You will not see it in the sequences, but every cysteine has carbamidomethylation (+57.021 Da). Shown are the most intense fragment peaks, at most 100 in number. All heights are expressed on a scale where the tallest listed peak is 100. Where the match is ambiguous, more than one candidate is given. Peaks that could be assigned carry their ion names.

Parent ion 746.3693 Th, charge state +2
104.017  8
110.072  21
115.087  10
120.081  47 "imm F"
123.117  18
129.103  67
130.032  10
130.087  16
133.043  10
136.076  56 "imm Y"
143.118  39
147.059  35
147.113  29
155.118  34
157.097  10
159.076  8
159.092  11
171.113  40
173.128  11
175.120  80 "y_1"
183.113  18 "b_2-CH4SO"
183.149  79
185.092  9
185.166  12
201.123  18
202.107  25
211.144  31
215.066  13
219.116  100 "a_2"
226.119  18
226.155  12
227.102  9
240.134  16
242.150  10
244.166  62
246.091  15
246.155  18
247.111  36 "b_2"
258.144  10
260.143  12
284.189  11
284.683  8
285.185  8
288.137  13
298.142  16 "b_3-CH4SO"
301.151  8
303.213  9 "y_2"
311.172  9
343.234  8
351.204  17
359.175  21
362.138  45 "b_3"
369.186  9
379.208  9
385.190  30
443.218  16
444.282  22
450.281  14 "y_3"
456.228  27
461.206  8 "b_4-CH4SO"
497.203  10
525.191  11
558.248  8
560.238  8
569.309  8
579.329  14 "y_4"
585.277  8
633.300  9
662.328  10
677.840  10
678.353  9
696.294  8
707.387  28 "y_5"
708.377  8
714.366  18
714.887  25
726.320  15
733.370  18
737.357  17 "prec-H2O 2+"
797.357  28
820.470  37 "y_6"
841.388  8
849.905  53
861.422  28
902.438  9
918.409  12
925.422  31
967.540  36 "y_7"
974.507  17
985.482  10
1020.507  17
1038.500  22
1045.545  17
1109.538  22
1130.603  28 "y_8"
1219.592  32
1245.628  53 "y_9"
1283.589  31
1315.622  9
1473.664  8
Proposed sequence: M[+15.9949]VDYFLQEFKR (99%)
Modifications: oxidation on M1
Chemical formula: C69H102N16O19S
Calculated mass: 1490.7228 Da
Error: +0.8 ppm
Explained intensity: 30%
Source protein: Molecular chaperones HSP70/HSC70, HSP70 superfamily (HSP, D8LI58)
Precursor neutral mass: 1490.724 Da
Order taken from the database: M1-V2

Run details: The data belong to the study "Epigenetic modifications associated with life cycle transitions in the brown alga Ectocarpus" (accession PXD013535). Material from Ectocarpus siliculosus was analysed. The sample: strain: Ec32; material: histones from isolated nuclei; extract: acid-extracted histones, SDS-PAGE gel band, protease digest. Digestion protease: trypsin. These are HCD spectra acquired on Q Exactive HF-X.